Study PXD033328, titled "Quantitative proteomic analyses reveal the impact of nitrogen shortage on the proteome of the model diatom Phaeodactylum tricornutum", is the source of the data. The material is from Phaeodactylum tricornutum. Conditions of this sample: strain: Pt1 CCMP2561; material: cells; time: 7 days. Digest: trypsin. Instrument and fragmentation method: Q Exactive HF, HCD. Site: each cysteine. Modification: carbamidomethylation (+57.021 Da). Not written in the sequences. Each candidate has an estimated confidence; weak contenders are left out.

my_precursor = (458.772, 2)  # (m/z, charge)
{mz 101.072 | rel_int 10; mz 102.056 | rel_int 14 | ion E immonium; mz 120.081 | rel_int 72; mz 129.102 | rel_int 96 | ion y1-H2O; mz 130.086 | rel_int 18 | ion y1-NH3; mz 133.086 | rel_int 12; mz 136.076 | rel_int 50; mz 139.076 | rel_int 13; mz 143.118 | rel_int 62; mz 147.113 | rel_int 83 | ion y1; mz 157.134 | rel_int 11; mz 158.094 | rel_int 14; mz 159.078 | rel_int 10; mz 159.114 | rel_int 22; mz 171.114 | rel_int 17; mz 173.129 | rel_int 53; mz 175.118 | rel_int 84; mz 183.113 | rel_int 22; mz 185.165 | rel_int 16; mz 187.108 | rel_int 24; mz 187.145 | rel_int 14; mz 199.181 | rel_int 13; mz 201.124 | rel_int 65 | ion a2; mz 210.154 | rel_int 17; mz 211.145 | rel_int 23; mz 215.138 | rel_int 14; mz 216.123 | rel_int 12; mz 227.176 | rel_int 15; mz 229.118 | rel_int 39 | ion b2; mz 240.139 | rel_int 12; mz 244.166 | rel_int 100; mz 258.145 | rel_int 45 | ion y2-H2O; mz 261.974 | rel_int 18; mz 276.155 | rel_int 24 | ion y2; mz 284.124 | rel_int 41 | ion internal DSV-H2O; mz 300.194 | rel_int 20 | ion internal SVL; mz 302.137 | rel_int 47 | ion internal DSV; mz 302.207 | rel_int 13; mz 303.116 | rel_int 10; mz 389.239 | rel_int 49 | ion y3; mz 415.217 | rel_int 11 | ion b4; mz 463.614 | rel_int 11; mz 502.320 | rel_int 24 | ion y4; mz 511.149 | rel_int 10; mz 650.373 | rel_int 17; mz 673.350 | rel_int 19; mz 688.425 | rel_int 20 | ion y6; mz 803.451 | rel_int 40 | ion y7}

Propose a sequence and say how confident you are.
LDSVLLEK
Confidence: 99%

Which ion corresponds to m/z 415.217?
For m/z 415.217, the assignment is b4: the first 4 residues (LDSV), charge 1+.

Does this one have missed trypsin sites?
Zero missed sites.

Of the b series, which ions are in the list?
b2 and b4.